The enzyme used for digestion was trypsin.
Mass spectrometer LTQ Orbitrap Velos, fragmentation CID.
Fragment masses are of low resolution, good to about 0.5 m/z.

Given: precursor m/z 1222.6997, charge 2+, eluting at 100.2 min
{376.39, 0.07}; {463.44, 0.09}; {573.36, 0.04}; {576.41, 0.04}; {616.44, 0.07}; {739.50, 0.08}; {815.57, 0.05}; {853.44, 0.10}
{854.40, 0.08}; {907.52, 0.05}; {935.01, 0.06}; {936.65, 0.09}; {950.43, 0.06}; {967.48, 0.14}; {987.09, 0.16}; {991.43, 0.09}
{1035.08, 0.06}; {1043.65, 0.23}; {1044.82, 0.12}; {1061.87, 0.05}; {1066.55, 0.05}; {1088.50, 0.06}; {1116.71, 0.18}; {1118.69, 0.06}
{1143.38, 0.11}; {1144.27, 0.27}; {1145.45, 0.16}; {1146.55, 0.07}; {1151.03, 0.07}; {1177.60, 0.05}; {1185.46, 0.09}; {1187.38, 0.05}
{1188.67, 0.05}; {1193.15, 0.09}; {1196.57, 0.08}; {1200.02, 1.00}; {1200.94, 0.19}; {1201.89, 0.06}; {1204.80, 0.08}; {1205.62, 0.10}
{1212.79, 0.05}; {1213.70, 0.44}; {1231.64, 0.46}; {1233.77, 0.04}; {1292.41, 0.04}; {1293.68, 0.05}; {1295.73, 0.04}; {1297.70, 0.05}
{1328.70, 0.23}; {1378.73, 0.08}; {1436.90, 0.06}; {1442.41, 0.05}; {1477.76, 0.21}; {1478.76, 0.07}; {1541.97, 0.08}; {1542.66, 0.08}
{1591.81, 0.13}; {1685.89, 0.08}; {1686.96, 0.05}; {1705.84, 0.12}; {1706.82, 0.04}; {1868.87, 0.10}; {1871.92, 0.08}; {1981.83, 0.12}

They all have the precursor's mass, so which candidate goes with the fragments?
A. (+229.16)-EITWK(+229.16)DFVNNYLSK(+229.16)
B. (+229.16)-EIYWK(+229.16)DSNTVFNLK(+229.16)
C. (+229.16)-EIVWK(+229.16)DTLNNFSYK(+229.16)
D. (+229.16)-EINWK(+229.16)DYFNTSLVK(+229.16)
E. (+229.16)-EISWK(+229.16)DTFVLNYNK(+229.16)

A: (+229.16)-EITWK(+229.16)DFVNNYLSK(+229.16).

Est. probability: 0.99
Ions assigned:
m/z 376.39: y1
m/z 463.44: y2
m/z 573.36: b3
m/z 576.41: y3
m/z 853.44: y5
m/z 935.01: b11++
m/z 936.65: y11++
m/z 950.43: y6-NH3
m/z 967.48: y6
m/z 987.09: y12++
m/z 991.43: b12++
m/z 1043.65: y13++
m/z 1066.55: y7
m/z 1088.50: a5
m/z 1116.71: b5
m/z 1196.57: y8-NH3
m/z 1231.64: b6
m/z 1328.70: y9
m/z 1378.73: b7
m/z 1477.76: b8
m/z 1478.76: b8 isotope
m/z 1591.81: b9
m/z 1685.89: y10
m/z 1686.96: y10 isotope
m/z 1705.84: b10
m/z 1706.82: b10 isotope
m/z 1868.87: b11
m/z 1871.92: y11